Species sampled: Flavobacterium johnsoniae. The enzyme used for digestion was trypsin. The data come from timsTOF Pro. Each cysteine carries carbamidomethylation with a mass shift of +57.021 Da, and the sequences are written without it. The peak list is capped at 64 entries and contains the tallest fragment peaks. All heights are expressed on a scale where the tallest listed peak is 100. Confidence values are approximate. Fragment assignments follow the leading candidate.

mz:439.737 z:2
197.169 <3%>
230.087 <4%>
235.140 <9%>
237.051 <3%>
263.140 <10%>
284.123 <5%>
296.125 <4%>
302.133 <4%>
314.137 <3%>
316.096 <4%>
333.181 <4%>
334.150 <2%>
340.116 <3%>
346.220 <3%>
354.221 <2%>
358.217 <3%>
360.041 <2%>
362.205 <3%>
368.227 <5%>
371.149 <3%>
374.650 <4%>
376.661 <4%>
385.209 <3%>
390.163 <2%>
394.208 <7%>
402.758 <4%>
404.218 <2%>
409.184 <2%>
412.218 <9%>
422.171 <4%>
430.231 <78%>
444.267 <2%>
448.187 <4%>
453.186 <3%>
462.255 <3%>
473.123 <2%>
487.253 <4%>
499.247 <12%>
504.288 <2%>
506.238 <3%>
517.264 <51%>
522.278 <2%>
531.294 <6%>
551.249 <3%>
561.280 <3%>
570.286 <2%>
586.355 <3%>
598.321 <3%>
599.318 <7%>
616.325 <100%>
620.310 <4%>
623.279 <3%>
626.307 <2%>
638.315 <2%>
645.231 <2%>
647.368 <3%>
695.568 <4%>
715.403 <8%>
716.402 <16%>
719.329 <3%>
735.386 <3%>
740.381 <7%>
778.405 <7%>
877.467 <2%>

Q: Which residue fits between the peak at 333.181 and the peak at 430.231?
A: The residue mass of proline (P) is 97.053, which matches the gap of 97.050.

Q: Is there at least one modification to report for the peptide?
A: No reportable modification.

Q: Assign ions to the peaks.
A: 235.14: a2+ | 263.14: b2+ | 284.12: int PEG | 296.13: int SPE-H2O | 314.14: int SPE | 333.18: y3+ | 362.21: b3+ | 412.22: y4-H2O+ | 430.23: y4+ | 499.25: y5-H2O+ | 517.26: y5+ | 598.32: y6-H2O+ | 616.33: y6+ | 715.40: y7+

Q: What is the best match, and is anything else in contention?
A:
  YVVSPEGK, 99%

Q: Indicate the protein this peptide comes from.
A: Proton-dependent oligopeptide transporter, POT family (SAMN05444388_101521, A0A1M6QRT1), residues 213 to 220 (not unique: other genes encoding it, 1).

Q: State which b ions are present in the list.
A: b2 and b3.

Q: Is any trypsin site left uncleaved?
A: No missed cleavages.

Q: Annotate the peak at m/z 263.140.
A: The peak at m/z 263.140 is assigned to b2+, which represents the first 2 residues (YV), charge 1+.